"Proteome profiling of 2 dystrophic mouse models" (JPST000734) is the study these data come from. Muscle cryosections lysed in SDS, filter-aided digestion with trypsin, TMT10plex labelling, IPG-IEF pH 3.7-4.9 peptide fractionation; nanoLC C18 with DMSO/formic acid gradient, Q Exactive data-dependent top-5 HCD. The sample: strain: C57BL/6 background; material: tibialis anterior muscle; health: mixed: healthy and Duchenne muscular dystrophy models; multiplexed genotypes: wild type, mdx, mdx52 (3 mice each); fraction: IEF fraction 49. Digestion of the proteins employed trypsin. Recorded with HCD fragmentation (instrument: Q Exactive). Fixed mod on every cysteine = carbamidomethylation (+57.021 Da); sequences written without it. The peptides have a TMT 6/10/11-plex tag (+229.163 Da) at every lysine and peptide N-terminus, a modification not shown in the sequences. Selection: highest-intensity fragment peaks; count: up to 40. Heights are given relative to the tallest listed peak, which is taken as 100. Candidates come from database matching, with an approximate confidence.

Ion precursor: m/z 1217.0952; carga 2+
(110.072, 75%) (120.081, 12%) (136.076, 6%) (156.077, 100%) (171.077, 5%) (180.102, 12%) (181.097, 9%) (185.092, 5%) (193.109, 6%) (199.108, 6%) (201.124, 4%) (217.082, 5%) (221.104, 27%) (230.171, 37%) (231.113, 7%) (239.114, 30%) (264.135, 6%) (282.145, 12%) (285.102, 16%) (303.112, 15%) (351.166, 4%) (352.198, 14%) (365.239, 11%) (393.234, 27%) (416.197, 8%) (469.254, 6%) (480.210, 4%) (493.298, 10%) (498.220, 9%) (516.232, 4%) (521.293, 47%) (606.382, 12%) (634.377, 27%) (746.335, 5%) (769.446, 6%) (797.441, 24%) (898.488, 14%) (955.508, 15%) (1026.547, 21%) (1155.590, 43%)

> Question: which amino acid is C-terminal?
Histidine [H].

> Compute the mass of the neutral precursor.
Taking the proton mass 1.00728 off the m/z and then multiplying by 2 gives 2432.176 Da.

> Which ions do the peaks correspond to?
110.07 Imm-H; 120.08 Imm-F; 136.08 Imm-Y; 156.08 y1; 181.10 internal PT-H2O; 199.11 internal PT; 201.12 internal TV; 217.08 internal SE; 230.17 tag ion; 239.11 y2-CH4SO; 285.10 y2-H2O; 303.11 y2; 352.20 y3-CH4SO; 365.24 a1; 393.23 b1; 416.20 y3; 493.30 a2; 516.23 internal PTTSE; 521.29 b2; 606.38 a3; 634.38 b3; 769.45 a4; 797.44 b4; 898.49 b5; 955.51 b6; 1026.55 b7; 1155.59 b8

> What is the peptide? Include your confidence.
{"YQLYTGAEPTTSEFTVLM[Oxidation]H": 0.99}

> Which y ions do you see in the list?
y1, y2 and y3.

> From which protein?
Sarcalumenin (Srl, Q7TQ48), residues 120 to 138.

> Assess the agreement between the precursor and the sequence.
Error -0.6 ppm vs. calculated m/z 1217.0959.

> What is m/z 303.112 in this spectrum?
The identity of the m/z 303.112 peak is y2: the last 2 residues (MH), charge 1+.